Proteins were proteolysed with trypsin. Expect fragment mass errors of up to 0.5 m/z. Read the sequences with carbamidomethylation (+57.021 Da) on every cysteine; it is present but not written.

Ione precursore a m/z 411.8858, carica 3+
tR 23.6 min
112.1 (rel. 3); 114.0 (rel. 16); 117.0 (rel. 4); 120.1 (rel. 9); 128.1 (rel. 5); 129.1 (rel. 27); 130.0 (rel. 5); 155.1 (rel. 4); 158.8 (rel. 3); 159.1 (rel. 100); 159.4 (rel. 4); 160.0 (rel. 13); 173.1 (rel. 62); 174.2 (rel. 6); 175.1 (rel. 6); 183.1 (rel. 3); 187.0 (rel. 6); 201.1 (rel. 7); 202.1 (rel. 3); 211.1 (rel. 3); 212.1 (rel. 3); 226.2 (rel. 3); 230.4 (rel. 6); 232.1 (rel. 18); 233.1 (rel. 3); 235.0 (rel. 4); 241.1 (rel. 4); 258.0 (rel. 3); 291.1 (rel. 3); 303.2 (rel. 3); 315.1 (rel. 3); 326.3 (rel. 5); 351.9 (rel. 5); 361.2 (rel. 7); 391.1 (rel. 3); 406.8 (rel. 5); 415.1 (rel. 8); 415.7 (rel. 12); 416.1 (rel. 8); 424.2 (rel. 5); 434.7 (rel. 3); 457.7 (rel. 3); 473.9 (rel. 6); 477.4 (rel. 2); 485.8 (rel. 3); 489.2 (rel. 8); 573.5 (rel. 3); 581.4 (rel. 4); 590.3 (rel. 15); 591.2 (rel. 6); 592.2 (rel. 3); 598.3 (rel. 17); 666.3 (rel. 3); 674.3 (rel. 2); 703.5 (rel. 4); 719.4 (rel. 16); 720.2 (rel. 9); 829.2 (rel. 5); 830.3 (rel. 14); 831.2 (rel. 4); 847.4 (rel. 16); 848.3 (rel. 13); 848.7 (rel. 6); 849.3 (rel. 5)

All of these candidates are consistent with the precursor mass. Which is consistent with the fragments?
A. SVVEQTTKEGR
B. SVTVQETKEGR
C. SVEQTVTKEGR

B; SVTVQETKEGR.

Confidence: 99%
Annotated peaks: 232.1 y2, 361.2 y3, 489.2 y4, 590.3 y5, 719.4 y6, 847.4 y7, 424.2 y7^2+, 473.9 y8^2+, 187.0 b2, 159.1 a2, 591.2 y5 iso1, 720.2 y6 iso1